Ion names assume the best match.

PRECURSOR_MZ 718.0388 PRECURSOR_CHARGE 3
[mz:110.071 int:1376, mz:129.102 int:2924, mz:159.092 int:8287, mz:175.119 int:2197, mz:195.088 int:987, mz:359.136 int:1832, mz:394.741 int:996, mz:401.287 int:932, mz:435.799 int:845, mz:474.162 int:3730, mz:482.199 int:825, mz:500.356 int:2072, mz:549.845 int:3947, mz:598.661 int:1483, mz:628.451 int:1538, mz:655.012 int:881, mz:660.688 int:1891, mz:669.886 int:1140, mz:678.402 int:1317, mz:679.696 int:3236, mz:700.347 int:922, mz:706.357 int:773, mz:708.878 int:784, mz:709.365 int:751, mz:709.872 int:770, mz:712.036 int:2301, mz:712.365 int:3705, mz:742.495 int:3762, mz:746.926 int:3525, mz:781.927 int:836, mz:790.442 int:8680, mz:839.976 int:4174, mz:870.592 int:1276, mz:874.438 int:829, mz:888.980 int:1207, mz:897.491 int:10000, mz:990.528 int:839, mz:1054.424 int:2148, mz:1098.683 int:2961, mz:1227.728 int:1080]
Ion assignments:
- y1, 175.119
- y3, 401.287
- y4, 500.356
- y5, 628.451
- y6, 742.495
- y7, 870.592
- y7++, 435.799
- y9, 1098.683
- y9++, 549.845
- y10, 1227.728
- y11++, 678.402
- y12++, 746.926
- y13++, 790.442
- y14++, 839.976
- y15++, 897.491
- y15+++, 598.661
- y16++, 990.528
- y16+++, 660.688
- y17+++, 679.696
- b3, 359.136
- b4, 474.162
- b9, 1054.424
- y11-NH3++, 669.886
- y13-NH3++, 781.927
- y15-NH3++, 888.980
- parent-H2O+++, 712.036
- parent-NH3+++, 712.365
- int SHQE, 482.199
- imm(H), 110.071
- imm(W), 159.092
Putative peptide: DGWDVSHQEPMKNKVLLR 0.99
Modified residues: none | Calculated monoisotopic mass: 2151.0895 Da | Matched intensity: 89% | Backbone bonds with an ion: 15 of 17 | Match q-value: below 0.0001 | Protein match: Non-specific serine/threonine protein kinase (Amuc_1769, B2UMN1) | Taxon: Akkermansia muciniphila | Measured neutral mass: 2151.095 Da | Order not fixed by the main ion series: P10-M11

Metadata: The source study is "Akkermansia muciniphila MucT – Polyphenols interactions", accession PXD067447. Material from Akkermansia muciniphila ATCC BAA-835 was analysed. Conditions of this sample: strain: MucT (ATCC BAA-835); material: cells; medium: basal medium; treatment: vehicle control; time: 21 h. Peptides were produced with trypsin as the protease. Measured on Orbitrap Exploris 480 (HCD).